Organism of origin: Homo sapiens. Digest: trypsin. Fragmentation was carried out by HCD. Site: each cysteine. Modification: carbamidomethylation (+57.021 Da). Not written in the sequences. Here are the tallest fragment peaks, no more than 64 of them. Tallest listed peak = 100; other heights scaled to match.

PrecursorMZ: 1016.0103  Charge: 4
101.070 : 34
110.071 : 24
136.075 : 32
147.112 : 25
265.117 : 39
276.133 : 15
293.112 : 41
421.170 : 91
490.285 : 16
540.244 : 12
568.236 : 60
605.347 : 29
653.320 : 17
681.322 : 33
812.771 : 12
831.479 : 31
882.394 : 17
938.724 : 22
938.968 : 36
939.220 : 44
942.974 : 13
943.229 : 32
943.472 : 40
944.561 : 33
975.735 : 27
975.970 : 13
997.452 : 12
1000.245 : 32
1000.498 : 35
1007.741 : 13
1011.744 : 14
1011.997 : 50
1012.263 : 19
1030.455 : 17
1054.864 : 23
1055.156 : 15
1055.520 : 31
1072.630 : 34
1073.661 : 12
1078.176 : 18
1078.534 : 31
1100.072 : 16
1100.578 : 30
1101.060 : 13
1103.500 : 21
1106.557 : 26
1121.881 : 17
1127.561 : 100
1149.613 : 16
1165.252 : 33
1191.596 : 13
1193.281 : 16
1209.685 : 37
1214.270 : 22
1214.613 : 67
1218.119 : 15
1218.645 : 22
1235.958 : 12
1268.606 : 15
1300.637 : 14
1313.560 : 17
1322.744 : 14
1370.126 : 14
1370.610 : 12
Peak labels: y28^3+ (1127.561), b3 (421.170), y30^3+ isotope (1214.613), b4 (568.236), p-NH3^4+ isotope (1011.997), b2 (293.112), y31^4+ 2nd isotope (943.472), a2 (265.117), y10 (1209.685), y9 (1072.630), immonium Q (101.070), y8 (944.561), y29^3+ (1165.252), b5 (681.322), immonium Y (136.075), y31^4+ isotope (943.229), y27^3+ (1078.534), y7 (831.479), y18^2+ isotope (1100.578), y10^2+ (605.347), y1 (147.112), immonium H (110.071), y26^3+ (1054.864), y30^3+ (1214.270), b21^2+ (1313.560), b14^2+ (882.394), y4 (490.285), y18^2+ (1100.072), y19^2+ (1149.613), QF internal (276.133), p-NH3^4+ (1011.744), b22^2+ (1370.126), y11 (1322.744), y31^4+ (942.974), a4 (540.244)
Putative peptide: YEQFIFADHTNM[Oxidation]IHVENVYEEILHQILLDETLK
P(correct): 0.99
Modifications: oxidation on M12 | Monoisotopic mass: 4059.9928 Da | Explained intensity: 66% | Backbone bonds with an ion: 16 of 32 | Neutral mass: 4060.012 Da | Order not shown by the fragments: Y1-E2, D8-H14, E16-E21, L27-D29, E30-L32